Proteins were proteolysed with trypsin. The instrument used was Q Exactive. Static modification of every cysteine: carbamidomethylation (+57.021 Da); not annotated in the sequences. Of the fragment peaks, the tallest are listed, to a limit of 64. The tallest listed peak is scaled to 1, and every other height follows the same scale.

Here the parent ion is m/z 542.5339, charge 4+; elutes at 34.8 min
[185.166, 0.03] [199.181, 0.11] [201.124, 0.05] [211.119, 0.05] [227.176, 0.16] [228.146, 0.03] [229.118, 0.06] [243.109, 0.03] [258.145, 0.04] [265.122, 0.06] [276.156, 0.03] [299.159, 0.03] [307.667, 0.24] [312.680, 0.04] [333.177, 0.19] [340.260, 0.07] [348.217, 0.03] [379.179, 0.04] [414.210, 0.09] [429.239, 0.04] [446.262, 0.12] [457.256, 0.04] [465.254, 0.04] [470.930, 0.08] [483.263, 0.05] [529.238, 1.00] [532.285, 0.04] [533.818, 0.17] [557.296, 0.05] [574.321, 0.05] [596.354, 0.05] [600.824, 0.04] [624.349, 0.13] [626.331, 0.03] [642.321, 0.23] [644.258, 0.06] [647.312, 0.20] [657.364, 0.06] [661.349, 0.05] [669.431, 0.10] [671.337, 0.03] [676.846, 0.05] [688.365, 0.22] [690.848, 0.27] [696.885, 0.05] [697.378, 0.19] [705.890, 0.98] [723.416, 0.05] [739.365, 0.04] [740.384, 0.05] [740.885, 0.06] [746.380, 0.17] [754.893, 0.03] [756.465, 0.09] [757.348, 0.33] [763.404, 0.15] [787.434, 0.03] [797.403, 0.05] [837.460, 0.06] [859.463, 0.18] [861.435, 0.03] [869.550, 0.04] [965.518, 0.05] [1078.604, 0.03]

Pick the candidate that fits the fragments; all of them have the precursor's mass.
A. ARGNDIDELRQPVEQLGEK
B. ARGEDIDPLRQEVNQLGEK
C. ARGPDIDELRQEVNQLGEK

Option B. Looking at matched b and y ions, we get 8 for A, 23 for B and 15 for C.

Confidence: 0.99
Peak assignments: internal DI-CO at 201.124, b2-NH3 at 211.119, b2 at 228.146, internal DI at 229.118, internal NQ at 243.109, y2-H2O at 258.145, b5++ at 265.122, y2 at 276.156, y3 at 333.177, b7++ at 379.179, b4 at 414.210, y4-NH3 at 429.239, y4 at 446.262, y12+++ at 470.930, b5 at 529.238, y5-NH3 at 557.296, y5 at 574.321, y10++ at 600.824, internal PLRQE at 624.349, b11++ at 626.331, b6 at 642.321, y11++ at 657.364, y6-NH3 at 671.337, y6 at 688.365, b12++ at 690.848, y12-H2O++ at 696.885, y12-NH3++ at 697.378, y12++ at 705.890, internal PLRQEV at 723.416, b13++ at 740.384, b13++ iso1 at 740.885, y13-NH3++ at 754.893, b7 at 757.348, y13++ at 763.404, y7 at 787.434, b14++ at 797.403, b15++ at 861.435
Probably mixed in: ILLVDGGGSVR, 2+, precursor 543.32. Ions: b2 at 227.176, b3 at 340.260, y6 at 532.285, y7 at 647.312, y8 at 746.380, y9 at 859.463